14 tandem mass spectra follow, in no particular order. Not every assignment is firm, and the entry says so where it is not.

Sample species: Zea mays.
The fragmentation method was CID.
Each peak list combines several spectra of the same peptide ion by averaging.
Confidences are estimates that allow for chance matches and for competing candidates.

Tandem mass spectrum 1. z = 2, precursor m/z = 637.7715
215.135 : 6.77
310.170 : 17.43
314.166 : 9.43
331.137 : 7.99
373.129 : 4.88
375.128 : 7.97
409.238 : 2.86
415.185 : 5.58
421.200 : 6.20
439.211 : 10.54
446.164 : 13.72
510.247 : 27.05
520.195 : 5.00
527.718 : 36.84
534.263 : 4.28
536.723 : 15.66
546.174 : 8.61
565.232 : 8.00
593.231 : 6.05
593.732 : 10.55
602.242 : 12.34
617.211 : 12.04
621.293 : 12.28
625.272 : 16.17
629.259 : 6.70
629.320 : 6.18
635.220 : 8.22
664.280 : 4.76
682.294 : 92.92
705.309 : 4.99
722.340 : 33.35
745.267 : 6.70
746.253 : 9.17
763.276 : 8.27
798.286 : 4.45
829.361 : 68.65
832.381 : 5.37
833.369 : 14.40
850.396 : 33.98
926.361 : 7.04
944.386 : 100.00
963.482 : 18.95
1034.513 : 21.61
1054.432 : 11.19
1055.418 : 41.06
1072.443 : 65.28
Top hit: AMQDFGDAEYK
Reliability: 0.99
Runners-up: none close
Elemental formula: C55H79N13O20S; Calculated mass: 1273.5285 Da; Explained intensity: 70%
Fragment assignments: 310.170 y2+ | 331.137 b3+ | 373.129 internal GDAE | 375.128 internal MQD | 415.185 y7++ | 421.200 y3-H2O+ | 439.211 y3+ | 446.164 b4+ | 510.247 y4+ | 527.718 y9-H2O++ | 536.723 y9++ | 565.232 a5+ | 593.231 b5+ | 593.732 y10-NH3++ | 602.242 y10++ | 625.272 y5+ | 664.280 y6-H2O+ | 682.294 y6+ | 829.361 y7+ | 944.386 y8+ | 1054.432 y9-H2O+ | 1055.418 y9-NH3+ | 1072.443 y9+

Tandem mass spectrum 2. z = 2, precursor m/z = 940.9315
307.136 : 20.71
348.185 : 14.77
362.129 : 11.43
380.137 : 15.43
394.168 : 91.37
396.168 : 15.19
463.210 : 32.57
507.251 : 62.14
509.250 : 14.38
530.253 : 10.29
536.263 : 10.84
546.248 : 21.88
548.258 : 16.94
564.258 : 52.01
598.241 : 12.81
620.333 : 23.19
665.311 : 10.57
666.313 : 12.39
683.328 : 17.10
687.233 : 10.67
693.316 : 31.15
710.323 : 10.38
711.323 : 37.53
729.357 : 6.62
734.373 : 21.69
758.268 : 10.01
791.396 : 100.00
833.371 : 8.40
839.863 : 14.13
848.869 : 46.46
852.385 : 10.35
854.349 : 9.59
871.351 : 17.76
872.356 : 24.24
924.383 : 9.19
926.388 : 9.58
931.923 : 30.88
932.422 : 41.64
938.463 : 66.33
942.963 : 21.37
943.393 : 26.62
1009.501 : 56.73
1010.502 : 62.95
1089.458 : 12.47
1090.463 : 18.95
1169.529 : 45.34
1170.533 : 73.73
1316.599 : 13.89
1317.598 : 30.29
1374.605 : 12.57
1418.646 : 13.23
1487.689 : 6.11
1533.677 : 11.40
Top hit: ALYDTFC(cam)AFGN(deam)ILSC(cam)K
Reliability: 0.99
Runners-up: none close
Elemental formula: C84H125N19O26S2; Calculated mass: 1879.8485 Da; Explained intensity: 59%
Fragment assignments: 307.136 y2+ | 348.185 b3+ | 362.129 internal YDT-H2O | 380.137 internal YDT | 394.168 y3+ | 463.210 b4+ | 507.251 y4+ | 536.263 a5+ | 546.248 b5-H2O+ | 564.258 b5+ | 620.333 y5+ | 683.328 a6+ | 693.316 b6-H2O+ | 711.323 b6+ | 839.863 y14-H2O++ | 848.869 y14++ | 871.351 b7+ | 924.383 b8-H2O+ | 931.923 prec-H2O++ | 932.422 prec-NH3++ | 1010.502 y9+ | 1089.458 b9+ | 1170.533 y10+ | 1317.598 y11+ | 1374.605 b12+ | 1418.646 y12+ | 1487.689 b13+ | 1533.677 y13+

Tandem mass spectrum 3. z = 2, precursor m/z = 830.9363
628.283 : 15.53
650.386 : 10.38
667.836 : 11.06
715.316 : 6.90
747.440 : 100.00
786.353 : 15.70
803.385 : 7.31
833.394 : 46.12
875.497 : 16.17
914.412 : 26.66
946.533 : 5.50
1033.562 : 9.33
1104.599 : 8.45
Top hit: AVEEQASAQPPPPAIR
Reliability: 0.90
Runners-up: none close
Elemental formula: C72H117N21O24; Calculated mass: 1659.8580 Da; Explained intensity: 77%
Fragment assignments: 628.283 b6+ | 650.386 y6+ | 715.316 b7+ | 747.440 y7+ | 786.353 b8+ | 875.497 y8+ | 914.412 b9+ | 946.533 y9+ | 1033.562 y10+ | 1104.599 y11+

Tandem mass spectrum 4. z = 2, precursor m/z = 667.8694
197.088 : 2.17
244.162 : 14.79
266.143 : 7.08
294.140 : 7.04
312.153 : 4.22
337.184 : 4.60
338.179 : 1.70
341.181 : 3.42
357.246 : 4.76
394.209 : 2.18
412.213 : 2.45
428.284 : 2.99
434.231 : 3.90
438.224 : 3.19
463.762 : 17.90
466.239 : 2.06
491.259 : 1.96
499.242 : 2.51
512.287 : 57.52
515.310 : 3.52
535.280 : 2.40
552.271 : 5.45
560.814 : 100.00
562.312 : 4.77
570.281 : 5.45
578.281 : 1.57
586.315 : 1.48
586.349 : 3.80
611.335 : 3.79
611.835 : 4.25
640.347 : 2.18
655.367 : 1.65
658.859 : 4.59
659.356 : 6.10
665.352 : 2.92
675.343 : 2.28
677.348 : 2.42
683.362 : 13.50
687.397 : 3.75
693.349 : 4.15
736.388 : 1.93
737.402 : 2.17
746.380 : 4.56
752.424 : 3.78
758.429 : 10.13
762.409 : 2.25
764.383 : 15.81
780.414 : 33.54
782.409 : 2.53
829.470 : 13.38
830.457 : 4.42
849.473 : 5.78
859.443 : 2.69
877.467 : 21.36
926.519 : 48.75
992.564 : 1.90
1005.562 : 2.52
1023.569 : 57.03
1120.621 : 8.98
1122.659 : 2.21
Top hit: (ac)-ATPPPAATASALPK
Reliability: 0.99
Runners-up: none close
Elemental formula: C60H99N15O19; Calculated mass: 1333.7242 Da; Explained intensity: 72%
Fragment assignments: 197.088 b2-H2O+ | 244.162 y2+ | 266.143 internal PPA | 294.140 b3-H2O+ | 312.153 b3+ | 337.184 internal PPAA | 341.181 internal PAAT | 357.246 y3+ | 412.213 internal PAATA | 428.284 y4+ | 434.231 internal PPPAA | 438.224 internal PPAAT | 463.762 y10++ | 499.242 internal PAATAS | 512.287 y11++ | 515.310 y5+ | 535.280 internal PPPAAT | 560.814 y12++ | 586.349 y6+ | 611.335 y13++ | 611.835 y13++ isotope | 658.859 prec-H2O++ | 659.356 prec-NH3++ | 687.397 y7+ | 758.429 y8+ | 829.470 y9+ | 926.519 y10+ | 1005.562 y11-H2O+ | 1023.569 y11+ | 1120.621 y12+

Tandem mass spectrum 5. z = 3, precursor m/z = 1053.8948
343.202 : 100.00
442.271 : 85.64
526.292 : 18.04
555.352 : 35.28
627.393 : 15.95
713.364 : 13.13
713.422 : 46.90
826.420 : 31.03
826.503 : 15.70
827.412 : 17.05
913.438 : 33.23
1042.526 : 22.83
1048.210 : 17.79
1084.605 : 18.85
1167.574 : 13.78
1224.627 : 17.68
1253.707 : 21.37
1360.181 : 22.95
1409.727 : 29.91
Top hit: AVQLNWNSPQALNNWGLGLQELSAIVPAR
Reliability: 0.90
Runners-up: none close
Elemental formula: C142H223N41O41; Calculated mass: 3158.6625 Da; Explained intensity: 76%
Fragment assignments: 343.202 y3+ | 442.271 y4+ | 526.292 b5+ | 555.352 y5+ | 713.422 y7+ | 826.420 b7+ | 826.503 y8+ | 827.412 b7+ isotope | 913.438 b8+ | 1048.210 prec-NH3+++ | 1224.627 y23++ | 1253.707 y12+

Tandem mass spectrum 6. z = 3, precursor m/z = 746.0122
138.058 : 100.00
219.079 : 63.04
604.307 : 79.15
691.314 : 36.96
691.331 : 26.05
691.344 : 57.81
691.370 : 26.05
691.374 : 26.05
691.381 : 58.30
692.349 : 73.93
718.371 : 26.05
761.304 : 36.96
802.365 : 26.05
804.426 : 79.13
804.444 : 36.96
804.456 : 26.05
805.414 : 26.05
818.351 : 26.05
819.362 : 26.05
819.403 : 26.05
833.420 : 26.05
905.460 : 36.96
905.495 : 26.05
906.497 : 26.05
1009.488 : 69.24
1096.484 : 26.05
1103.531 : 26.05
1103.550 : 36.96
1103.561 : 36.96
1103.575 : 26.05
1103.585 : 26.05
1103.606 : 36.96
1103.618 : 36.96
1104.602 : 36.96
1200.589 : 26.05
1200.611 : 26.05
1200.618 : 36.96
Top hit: AM(ox)PSGGLSM(ox)DGPPTTLSGTGVDR
Reliability: 0.90
Runners-up: none close
Elemental formula: C90H150N26O36S2; Calculated mass: 2235.0147 Da; Explained intensity: 29%
Fragment assignments: 219.079 b2+ | 604.307 y6+ | 691.331 y7+ | 804.426 y8+ | 905.460 y9+ | 1009.488 y21++ | 1103.575 y11+ | 1200.618 y12+

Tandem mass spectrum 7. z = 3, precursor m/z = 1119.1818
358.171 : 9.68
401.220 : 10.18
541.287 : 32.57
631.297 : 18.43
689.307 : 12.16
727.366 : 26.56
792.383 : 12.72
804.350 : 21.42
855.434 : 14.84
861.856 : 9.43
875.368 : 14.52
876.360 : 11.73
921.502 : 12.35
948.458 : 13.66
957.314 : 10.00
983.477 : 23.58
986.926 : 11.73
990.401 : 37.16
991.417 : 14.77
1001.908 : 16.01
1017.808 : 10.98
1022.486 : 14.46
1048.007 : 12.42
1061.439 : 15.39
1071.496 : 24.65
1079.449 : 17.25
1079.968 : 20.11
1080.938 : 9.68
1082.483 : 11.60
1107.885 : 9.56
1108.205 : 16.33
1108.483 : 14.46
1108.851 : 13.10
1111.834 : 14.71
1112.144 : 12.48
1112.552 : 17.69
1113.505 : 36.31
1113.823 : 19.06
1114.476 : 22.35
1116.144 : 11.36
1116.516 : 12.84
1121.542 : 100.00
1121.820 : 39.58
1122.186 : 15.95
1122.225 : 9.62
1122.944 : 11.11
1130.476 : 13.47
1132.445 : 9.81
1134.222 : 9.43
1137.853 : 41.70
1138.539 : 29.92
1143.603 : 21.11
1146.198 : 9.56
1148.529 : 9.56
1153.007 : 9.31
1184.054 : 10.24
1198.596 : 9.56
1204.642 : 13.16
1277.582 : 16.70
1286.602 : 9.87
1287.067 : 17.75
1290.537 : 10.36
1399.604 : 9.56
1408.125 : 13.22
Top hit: DLGAALWGAELTRPEENAAEEAADADDIDGNR
Reliability: 0.90
Runners-up: none close
Elemental formula: C139H215N41O56; Calculated mass: 3354.5236 Da; Explained intensity: 39%
Fragment assignments: 541.287 b6+ | 689.307 y6+ | 727.366 b7+ | 804.350 y7+ | 855.434 b9+ | 875.368 y8+ | 876.360 y8+ isotope | 983.477 b19++ | 990.401 y9+ | 991.417 y9+ isotope | 1048.007 b20++ | 1061.439 y10+ | 1079.449 y20++ | 1079.968 y20++ isotope | 1112.552 b21++ | 1113.505 prec-NH3+++ | 1113.823 prec-NH3+++ isotope | 1114.476 y11-H2O+ | 1132.445 y11+ | 1198.596 b12+ | 1277.582 y24-H2O++ | 1286.602 y24++ | 1399.604 y26-NH3++ | 1408.125 y26++

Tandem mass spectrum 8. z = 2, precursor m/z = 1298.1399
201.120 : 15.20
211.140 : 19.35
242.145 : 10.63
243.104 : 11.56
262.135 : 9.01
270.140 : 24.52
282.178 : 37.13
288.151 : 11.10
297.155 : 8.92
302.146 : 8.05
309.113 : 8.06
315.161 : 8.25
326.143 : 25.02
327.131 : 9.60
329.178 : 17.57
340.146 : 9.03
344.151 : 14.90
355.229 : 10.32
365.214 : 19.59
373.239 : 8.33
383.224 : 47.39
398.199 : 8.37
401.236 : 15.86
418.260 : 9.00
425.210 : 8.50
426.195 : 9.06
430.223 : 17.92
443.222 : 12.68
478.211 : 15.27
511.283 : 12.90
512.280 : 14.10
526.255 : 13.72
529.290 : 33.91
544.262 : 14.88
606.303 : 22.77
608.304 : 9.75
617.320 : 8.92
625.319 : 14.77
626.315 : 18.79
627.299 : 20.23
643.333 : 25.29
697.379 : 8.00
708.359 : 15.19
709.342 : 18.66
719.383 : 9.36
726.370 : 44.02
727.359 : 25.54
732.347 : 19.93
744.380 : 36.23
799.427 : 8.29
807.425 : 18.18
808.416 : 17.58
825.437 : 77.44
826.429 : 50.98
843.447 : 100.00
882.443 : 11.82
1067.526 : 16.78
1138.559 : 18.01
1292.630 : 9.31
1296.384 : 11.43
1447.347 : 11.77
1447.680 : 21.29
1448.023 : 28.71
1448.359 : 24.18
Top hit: DQRGYEAVVYYLAGQYLKTDDK
Reliability: 0.90
Runners-up: none close
Elemental formula: C117H175N29O38; Calculated mass: 2594.2653 Da; Explained intensity: 11%; Protein match: Polyamine oxidase 1 (MPAO1, O64411); Position in protein: 229-250
Fragment assignments: 262.135 y2+ | 478.211 y4+ | 606.303 y5+ | 617.320 y11-H2O++ | 626.315 y11++ | 719.383 y6+ | 882.443 y7+ | 1067.526 y9+ | 1138.559 y10+

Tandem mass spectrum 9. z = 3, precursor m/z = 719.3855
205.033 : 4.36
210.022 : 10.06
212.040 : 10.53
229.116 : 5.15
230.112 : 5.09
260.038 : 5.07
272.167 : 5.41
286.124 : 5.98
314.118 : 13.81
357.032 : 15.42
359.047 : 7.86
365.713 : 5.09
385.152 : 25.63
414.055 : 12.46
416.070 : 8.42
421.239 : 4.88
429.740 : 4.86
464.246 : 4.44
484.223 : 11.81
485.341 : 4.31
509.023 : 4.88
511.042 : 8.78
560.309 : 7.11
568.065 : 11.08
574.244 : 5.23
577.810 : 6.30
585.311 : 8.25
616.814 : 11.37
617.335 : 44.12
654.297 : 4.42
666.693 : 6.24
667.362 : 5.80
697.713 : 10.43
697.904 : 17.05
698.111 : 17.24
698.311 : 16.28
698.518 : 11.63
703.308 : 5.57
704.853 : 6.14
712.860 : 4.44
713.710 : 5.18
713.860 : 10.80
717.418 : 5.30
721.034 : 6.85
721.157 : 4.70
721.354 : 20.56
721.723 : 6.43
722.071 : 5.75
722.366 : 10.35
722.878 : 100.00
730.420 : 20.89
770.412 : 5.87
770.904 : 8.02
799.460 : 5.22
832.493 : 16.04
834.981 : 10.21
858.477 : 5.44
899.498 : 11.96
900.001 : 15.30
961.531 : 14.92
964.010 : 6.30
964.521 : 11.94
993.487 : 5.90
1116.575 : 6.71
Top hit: ASAEEAIRVLNGSQLGGQSIR
Reliability: 0.99
Runners-up: none close
Elemental formula: C89H154N30O32; Calculated mass: 2155.1345 Da; Explained intensity: 31%
Fragment assignments: 230.112 b3+ | 365.713 y7++ | 429.740 y8++ | 464.246 b9++ | 560.309 y5+ | 577.810 b11++ | 617.335 y6+ | 654.297 b7-H2O+ | 666.693 y19+++ | 704.853 b14-H2O++ | 713.710 prec-NH3+++ | 713.860 b14++ | 730.420 y7+ | 770.412 b15++ | 770.904 b15++ isotope | 799.460 y15++ | 834.981 y16++ | 858.477 y8+ | 899.498 y17++ | 900.001 y17++ isotope | 964.010 y18++ | 964.521 y18++ isotope | 1116.575 y11+

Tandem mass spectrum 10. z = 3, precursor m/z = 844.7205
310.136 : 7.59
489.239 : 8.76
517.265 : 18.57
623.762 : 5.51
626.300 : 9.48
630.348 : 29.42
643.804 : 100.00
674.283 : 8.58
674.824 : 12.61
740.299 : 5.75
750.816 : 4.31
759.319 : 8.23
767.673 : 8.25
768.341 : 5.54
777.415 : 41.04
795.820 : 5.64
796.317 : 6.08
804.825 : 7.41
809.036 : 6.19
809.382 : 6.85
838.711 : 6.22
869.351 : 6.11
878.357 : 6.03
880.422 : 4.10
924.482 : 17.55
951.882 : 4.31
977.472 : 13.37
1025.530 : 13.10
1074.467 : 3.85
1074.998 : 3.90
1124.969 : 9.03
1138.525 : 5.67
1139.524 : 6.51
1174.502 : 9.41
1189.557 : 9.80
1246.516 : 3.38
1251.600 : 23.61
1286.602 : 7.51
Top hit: AIVC(cam)LC(cam)HGYGDTC(cam)TFFLDGVAR
Reliability: 0.90
Runners-up: none close
Elemental formula: C110H166N30O33S3; Calculated mass: 2531.1396 Da; Explained intensity: 67%
Fragment assignments: 517.265 y5+ | 623.762 b11++ | 630.348 y6+ | 643.804 y11++ | 674.283 b12++ | 777.415 y7+ | 795.820 b14-H2O++ | 796.317 b14-H2O++ isotope | 804.825 b14++ | 838.711 prec-H2O+++ | 869.351 b15-H2O++ | 878.357 b15++ | 924.482 y8+ | 951.882 b16++ | 1025.530 y9+ | 1074.467 b9+ | 1124.969 y19++ | 1174.502 y20++ | 1246.516 b11+ | 1286.602 y11+

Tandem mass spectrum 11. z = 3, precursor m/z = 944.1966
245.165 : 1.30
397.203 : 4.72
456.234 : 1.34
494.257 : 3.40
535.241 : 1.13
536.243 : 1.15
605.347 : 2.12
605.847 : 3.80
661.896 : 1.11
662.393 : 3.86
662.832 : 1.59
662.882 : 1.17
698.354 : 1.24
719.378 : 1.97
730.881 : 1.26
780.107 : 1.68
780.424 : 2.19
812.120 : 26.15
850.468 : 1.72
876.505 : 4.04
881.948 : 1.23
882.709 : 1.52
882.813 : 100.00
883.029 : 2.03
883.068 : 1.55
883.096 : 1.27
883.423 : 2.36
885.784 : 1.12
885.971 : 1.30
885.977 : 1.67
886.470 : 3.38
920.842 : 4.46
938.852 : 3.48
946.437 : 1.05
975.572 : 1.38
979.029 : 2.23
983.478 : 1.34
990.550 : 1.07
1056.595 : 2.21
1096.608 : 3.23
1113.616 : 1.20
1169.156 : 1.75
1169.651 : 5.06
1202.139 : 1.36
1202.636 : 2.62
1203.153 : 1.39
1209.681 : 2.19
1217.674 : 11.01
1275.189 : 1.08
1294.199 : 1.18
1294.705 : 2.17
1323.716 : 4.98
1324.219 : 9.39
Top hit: ALPDPPQYTLELGLLPHVPLPLPDPK
Reliability: 0.99
Runners-up: none close
Elemental formula: C135H212N30O36; Calculated mass: 2829.5681 Da; Explained intensity: 64%
Fragment assignments: 397.203 b4+ | 456.234 y4+ | 494.257 b5+ | 605.347 y11++ | 661.896 y12++ | 719.378 b7+ | 850.468 y23+++ | 876.505 y8+ | 882.813 y24+++ | 975.572 y9+ | 983.478 b9+ | 1056.595 y19++ | 1169.156 y21++ | 1209.681 y11+ | 1217.674 y22++ | 1275.189 y23++ | 1294.199 b24++ | 1294.705 b24++ isotope | 1323.716 y24++ | 1324.219 y24++ isotope

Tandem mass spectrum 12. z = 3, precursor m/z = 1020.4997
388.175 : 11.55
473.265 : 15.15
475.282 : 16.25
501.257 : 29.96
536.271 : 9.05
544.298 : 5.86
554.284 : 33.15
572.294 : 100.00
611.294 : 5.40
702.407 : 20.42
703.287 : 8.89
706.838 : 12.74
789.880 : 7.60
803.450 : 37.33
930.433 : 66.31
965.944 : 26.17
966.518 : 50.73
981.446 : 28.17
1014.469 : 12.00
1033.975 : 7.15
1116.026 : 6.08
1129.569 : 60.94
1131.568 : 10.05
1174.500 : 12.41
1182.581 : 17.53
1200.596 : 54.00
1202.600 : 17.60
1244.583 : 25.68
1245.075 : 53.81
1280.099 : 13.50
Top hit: AGSTALAPLDTTTPN(deam)AFDNAYYTNLLSQK
Reliability: 0.75
Runners-up: AGSTALAPLDTTTPNAFDN(deam)AYYTNLLSQK (prob. 0.15)
Same sequence; the site is what is uncertain.
Protein match: Peroxidase 66 (PER66, A5H454); Position in protein: 230-258
Fragment assignments, taking the likeliest candidate: 388.175 b5+ | 473.265 a6+ | 475.282 y4+ | 501.257 b6+ | 544.298 a7+ | 554.284 b7-H2O+ | 572.294 b7+ | 702.407 y6+ | 706.838 y12-NH3++ | 803.450 y7+ | 930.433 y16++ | 966.518 y8+ | 1129.569 y9+ | 1182.581 b13-H2O+ | 1200.596 b13+ | 1244.583 y22++ | 1245.075 y22++ isotope | 1280.099 y23++

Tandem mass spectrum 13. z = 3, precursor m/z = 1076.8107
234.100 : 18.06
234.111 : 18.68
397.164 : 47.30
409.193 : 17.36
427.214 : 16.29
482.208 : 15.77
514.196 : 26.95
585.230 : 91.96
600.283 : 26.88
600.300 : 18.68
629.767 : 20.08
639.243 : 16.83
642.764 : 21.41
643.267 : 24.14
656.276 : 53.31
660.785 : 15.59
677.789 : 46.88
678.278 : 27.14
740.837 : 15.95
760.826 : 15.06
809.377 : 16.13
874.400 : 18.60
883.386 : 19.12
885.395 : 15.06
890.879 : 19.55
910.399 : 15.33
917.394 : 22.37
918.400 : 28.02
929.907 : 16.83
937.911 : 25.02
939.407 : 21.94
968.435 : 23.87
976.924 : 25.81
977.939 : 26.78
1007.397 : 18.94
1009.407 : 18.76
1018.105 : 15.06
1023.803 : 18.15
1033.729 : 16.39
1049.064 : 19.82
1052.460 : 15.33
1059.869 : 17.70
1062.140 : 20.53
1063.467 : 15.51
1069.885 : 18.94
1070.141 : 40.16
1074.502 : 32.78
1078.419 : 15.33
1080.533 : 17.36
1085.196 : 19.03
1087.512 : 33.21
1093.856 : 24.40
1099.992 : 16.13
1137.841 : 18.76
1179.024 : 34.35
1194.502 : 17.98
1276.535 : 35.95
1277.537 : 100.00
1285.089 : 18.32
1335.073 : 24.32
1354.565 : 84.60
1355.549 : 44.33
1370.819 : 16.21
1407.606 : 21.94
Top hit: ANC(cam)PAAAGNGDGNLAPLDTATPTAFDNAYYTN
Reliability: 0.90
Runners-up: none close
Elemental formula: C137H202N38O51S; Calculated mass: 3227.4102 Da; Explained intensity: 28%; Protein match: Peroxidase 70 (PER70, A5H452); Position in protein: 224-255
Fragment assignments: 234.111 y2+ | 397.164 y3+ | 427.214 internal PLDT | 514.196 b5+ | 585.230 b6+ | 639.243 b7-NH3+ | 656.276 b7+ | 1007.397 y8+ | 1078.419 y9+ | 1276.535 y11+ | 1354.565 b15+ | 1355.549 b15+ isotope

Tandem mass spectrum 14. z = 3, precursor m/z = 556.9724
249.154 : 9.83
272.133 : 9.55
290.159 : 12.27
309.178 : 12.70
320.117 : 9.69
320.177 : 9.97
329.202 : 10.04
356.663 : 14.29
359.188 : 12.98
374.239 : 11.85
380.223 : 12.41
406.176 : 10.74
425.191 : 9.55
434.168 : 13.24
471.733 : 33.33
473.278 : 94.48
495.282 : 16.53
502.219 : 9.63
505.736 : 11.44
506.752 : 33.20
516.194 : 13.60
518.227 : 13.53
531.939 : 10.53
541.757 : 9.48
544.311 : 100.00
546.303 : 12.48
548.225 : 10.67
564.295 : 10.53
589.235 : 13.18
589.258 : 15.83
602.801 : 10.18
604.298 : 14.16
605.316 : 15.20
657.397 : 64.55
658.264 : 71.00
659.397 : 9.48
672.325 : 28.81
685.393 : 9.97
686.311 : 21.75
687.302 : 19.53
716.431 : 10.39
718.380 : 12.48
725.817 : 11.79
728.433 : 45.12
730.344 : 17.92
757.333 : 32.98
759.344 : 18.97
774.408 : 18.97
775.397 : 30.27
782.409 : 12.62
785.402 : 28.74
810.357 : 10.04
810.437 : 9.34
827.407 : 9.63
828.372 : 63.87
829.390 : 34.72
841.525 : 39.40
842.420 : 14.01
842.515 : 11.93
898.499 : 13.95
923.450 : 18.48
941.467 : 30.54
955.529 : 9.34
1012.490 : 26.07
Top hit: APGGSSSNVALALAAIGGR
Reliability: 0.90
Runners-up: none close
Elemental formula: C70H121N23O24; Calculated mass: 1667.8955 Da; Explained intensity: 46%
Fragment assignments: 272.133 y3-NH3+ | 329.202 y7++ | 473.278 y5+ | 544.311 y6+ | 657.397 y7+ | 658.264 b8+ | 728.433 y8+ | 757.333 b9+ | 810.357 b10-H2O+ | 828.372 b10+ | 841.525 y9+ | 842.515 y9+ isotope | 923.450 b11-H2O+ | 941.467 b11+ | 1012.490 b12+